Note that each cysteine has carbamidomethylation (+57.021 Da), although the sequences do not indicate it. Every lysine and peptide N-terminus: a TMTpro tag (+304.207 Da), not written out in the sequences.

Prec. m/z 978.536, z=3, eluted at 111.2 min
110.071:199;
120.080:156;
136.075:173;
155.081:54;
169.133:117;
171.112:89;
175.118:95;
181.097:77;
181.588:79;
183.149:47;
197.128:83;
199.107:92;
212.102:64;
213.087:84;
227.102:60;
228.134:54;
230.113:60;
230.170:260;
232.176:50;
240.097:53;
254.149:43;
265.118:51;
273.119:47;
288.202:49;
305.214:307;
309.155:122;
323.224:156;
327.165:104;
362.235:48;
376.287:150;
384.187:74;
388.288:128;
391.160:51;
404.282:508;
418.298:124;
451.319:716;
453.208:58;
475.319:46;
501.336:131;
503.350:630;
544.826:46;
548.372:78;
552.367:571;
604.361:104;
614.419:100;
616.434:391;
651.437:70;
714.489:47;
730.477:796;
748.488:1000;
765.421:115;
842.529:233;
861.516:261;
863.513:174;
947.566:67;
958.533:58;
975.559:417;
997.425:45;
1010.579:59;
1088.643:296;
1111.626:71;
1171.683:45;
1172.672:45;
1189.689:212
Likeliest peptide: VVLNMNLTPTQGSYTFDPVTK
Posterior probability: 0.99
Mods: only the fixed ones
Theoretical neutral mass: 2932.5865 Da
Bonds covered: 15 of 20
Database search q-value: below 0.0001
Protein: AP-3 complex subunit mu-1 (Ap3m1, Q9JKC8)
Residues: 317-337
Organism: Mus musculus
Observed mass: 2932.586 Da
Order not shown by the fragments: P9-Y14
Explained peaks:
110.071:199 [?];
120.080:156 [immonium F];
136.075:173 [immonium Y];
155.081:54 [?];
169.133:117 [int PV-CO];
171.112:89 [int TP-CO];
175.118:95 [?];
181.097:77 [int TP-H2O];
181.588:79 [?];
183.149:47 [?];
197.128:83 [int PV];
199.107:92 [int TP];
212.102:64 [int TQ-H2O];
213.087:84 [int DP];
227.102:60 [?];
228.134:54 [int LN];
230.113:60 [int TQ];
230.170:260 [?];
232.176:50 [?];
240.097:53 [?];
254.149:43 [?];
265.118:51 [int YT];
273.119:47 [int QGS];
288.202:49 [?];
305.214:307 [tag ion];
309.155:122 [int PTQ-H2O];
323.224:156 [?];
327.165:104 [int PTQ];
362.235:48 [?];
376.287:150 [a1];
384.187:74 [int PTQG];
388.288:128 [?];
391.160:51 [?];
404.282:508 [b1];
418.298:124 [?];
451.319:716 [y1];
453.208:58 [?];
475.319:46 [?];
501.336:131 [?];
503.350:630 [b2];
544.826:46 [?];
548.372:78 [?];
552.367:571 [y2];
604.361:104 [?];
614.419:100 [?];
616.434:391 [b3];
651.437:70 [y3];
714.489:47 [?];
730.477:796 [b4];
748.488:1000 [y4];
765.421:115 [?];
842.529:233 [?];
861.516:261 [b5];
863.513:174 [y5];
947.566:67 [a6];
958.533:58 [b6-NH3];
975.559:417 [b6];
997.425:45 [?];
1010.579:59 [y6];
1088.643:296 [b7];
1111.626:71 [y7];
1171.683:45 [b8-H2O];
1172.672:45 [b8-NH3];
1189.689:212 [b8]

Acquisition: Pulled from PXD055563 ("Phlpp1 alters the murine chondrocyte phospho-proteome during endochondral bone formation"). Organism: Mus musculus. Experimental condition: material: chondrocytes; extract: total protein (unenriched); fraction: 06. Peptides were generated by digestion with trypsin. The data come from Orbitrap Fusion Lumos.